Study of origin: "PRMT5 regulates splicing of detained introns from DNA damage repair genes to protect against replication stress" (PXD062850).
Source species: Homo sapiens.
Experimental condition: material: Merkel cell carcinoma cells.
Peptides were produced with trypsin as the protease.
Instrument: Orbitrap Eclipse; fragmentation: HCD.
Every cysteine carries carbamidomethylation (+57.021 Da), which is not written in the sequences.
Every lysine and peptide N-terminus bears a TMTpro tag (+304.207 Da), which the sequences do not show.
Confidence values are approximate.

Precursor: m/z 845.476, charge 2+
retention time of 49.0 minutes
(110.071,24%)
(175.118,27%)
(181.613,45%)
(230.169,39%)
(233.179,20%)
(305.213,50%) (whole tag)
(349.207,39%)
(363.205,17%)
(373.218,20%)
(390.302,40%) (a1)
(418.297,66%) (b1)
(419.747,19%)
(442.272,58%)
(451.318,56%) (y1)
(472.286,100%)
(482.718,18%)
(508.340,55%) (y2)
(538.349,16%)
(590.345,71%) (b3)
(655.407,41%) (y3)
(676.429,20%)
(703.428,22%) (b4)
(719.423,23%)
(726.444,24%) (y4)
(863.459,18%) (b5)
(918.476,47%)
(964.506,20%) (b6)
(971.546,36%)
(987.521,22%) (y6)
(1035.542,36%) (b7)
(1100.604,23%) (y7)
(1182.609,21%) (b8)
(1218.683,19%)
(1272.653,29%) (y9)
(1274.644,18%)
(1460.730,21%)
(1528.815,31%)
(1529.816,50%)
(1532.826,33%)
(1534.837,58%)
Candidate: IGDLCTAFGK 99%
PTMs: only the fixed ones
Calculated mass: 1688.9417 Da
Intensity explained: 43%
Backbone bonds with an ion: 8 of 9
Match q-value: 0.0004
Source protein: Importin subunit beta-1 (KPNB1, Q14974)
Location: 822-831
Organism: Homo sapiens
Precursor neutral mass: 1688.937 Da
Order not shown by the fragments: G2-D3